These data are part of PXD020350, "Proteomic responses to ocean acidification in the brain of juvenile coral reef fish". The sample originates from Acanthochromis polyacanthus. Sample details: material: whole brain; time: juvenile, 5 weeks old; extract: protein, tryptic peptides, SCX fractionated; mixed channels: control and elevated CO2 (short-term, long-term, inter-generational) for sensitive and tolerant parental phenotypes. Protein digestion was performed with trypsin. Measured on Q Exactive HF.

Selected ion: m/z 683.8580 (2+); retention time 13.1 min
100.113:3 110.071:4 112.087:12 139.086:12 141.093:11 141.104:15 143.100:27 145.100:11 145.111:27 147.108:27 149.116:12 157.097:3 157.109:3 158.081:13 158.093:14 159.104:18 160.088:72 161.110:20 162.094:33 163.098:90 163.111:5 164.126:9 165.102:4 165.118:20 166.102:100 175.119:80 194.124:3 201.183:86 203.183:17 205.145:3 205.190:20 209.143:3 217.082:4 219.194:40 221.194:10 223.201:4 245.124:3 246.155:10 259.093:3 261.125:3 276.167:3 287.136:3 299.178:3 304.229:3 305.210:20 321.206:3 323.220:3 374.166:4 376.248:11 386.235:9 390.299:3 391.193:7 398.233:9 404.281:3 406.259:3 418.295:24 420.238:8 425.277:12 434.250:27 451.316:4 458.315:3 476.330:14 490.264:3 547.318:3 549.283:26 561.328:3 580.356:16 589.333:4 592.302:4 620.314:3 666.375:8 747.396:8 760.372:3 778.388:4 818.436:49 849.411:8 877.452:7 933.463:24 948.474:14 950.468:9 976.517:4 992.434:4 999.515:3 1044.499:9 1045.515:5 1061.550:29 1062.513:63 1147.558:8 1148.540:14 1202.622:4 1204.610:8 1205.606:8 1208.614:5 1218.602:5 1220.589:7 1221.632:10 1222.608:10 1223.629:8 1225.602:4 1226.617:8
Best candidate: (itraq8)-EDAGTVVSER, probability 0.99
Modifications: an iTRAQ 8-plex tag on the N-terminus; Calculated monoisotopic mass: 1365.7043 Da; Precursor mass error: -2.1 ppm; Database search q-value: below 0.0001; Measured neutral mass: 1365.701 Da; Residues whose order the peaks leave open: G4-T5, S8-E9
Peak assignments: y1 at 175.119; y3 at 391.193; y4 at 490.264; y5 at 589.333; y7 at 747.396; y8 at 818.436; y9 at 933.463; b1 at 434.250; b2 at 549.283; b3 at 620.314; b5 at 778.388; b6 at 877.452; b7 at 976.517; y1-H2O at 157.109; y1-NH3 at 158.093; y2-NH3 at 287.136; y3-NH3 at 374.166; b5-H2O at 760.372; a1 at 406.259; immonium R-NH3 at 112.087; intact tag at 305.210